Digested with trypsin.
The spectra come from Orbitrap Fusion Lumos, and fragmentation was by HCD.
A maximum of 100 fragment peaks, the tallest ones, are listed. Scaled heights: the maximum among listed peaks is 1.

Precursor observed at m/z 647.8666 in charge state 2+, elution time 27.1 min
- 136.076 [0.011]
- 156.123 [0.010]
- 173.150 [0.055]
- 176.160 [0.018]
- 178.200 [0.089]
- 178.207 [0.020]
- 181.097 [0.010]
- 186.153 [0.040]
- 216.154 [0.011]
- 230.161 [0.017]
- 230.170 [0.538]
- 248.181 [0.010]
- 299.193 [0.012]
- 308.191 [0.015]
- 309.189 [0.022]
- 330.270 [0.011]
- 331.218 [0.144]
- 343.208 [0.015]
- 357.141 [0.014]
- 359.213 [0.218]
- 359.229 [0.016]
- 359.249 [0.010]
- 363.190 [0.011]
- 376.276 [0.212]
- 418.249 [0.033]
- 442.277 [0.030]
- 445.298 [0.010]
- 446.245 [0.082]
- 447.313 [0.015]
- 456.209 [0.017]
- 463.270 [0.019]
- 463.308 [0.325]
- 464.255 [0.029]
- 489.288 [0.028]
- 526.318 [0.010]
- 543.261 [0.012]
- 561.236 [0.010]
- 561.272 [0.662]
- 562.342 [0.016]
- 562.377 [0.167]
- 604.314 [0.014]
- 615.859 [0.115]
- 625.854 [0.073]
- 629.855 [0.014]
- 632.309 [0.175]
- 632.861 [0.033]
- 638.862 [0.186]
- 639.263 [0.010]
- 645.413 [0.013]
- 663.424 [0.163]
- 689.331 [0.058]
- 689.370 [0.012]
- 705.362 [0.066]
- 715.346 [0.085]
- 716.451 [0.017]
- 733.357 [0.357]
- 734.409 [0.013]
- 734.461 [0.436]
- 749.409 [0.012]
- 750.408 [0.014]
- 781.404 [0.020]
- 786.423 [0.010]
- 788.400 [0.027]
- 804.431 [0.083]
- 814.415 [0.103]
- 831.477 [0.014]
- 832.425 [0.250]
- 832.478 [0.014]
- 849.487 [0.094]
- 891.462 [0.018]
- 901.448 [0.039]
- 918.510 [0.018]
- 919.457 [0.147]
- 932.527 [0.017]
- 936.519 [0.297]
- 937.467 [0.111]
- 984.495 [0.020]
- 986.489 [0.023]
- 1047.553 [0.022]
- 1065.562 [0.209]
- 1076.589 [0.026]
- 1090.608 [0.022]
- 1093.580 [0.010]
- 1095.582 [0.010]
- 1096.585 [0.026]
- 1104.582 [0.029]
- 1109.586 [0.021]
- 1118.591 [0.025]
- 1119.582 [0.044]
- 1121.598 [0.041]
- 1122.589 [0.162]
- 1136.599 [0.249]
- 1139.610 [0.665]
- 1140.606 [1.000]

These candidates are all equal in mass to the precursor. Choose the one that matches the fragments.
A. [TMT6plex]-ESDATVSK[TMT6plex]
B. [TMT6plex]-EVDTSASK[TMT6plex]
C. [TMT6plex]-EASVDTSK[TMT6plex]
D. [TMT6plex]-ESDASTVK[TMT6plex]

Option A, [TMT6plex]-ESDATVSK[TMT6plex]. b and y ions matched to peaks: 14 for A, 6 for B, 6 for C and 10 for D.

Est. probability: 0.99
Marked peaks:
whole tag 230.170
a1 331.218
b1 359.213
y1-NH3 359.249
y1 376.276
a2 418.249
y2-H2O 445.298
b2 446.245
y2 463.308
b3-H2O 543.261
b3 561.272
y3 562.377
a4 604.314
b4 632.309
p-H2O 2+ 638.862
y4-H2O 645.413
y4 663.424
a5 705.362
b5-H2O 715.346
y5-H2O 716.451
b5 733.357
y5 734.461
a6 804.431
b6-H2O 814.415
y6-H2O 831.477
b6 832.425
y6-H2O M+1 832.478
y6 849.487
a7 891.462
b7-H2O 901.448
y7-H2O 918.510
b7 919.457
y7 936.519